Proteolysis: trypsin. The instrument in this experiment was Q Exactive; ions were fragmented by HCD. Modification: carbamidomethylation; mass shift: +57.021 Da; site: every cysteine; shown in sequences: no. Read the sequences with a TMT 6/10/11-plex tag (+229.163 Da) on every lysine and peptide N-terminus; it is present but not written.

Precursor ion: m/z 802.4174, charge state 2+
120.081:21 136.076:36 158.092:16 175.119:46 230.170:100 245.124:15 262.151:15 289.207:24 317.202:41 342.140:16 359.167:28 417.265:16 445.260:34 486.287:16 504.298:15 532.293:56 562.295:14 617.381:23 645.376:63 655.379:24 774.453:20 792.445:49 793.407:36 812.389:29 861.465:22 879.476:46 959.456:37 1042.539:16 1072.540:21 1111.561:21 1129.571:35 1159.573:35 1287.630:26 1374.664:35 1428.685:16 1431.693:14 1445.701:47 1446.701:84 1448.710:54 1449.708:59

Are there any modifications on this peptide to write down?
No modification to report.

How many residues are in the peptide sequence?
The peptide has 12 residues.

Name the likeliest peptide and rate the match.
SQSLFSYSVNSR (0.99)

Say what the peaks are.
230.17 (tag ion), 645.38 (b4), 532.29 (b3), 792.45 (b5), 879.48 (b6), 175.12 (y1), 317.20 (b1), 959.46 (y8), 136.08 (Y immonium), 793.41 (precursor-18^2), 1159.57 (y10), 1129.57 (b8), 445.26 (b2), 812.39 (y7), 359.17 (y3-17), 1287.63 (y11), 289.21 (a1), 617.38 (a4), 861.47 (b6-18), 1111.56 (b8-18), 1072.54 (y9), 120.08 (F immonium), 1042.54 (b7), 417.27 (a2), 158.09 (y1-17), 245.12 (y2-17), 262.15 (y2), 504.30 (a3), 562.30 (y5)